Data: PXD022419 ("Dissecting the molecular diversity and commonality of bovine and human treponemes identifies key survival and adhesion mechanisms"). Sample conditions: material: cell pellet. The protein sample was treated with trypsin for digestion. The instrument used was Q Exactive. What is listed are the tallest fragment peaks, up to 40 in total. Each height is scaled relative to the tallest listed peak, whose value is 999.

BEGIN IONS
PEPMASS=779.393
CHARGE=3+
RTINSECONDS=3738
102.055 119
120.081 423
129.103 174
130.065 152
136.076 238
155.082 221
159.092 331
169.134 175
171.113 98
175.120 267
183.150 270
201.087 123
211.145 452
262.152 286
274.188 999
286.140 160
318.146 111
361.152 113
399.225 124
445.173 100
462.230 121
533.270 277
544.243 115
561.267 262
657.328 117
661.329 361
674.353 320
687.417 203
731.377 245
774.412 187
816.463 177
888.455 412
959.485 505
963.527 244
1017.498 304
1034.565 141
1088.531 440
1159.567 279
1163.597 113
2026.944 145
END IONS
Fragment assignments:
y1 +R	175.12
y2 +V	274.19
y6	687.42
y7 +E	816.46
y8 +F	963.53
y9 +A	1034.57
y18	2026.94
b2 +IP	211.15
a2	183.15
internal PG	155.08
internal AV	171.11
internal EA	201.09
internal PGY	318.15
internal SSW	361.15
E immonium	102.06
F immonium	120.08
Y immonium	136.08
W immonium	159.09
Suggested sequence: IPVPGYEGSSWEAFEAVKDVR - 90%
Calculated mass: 2335.1485 Da
Explained intensity: 47%
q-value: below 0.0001
Measured neutral mass: 2335.157 Da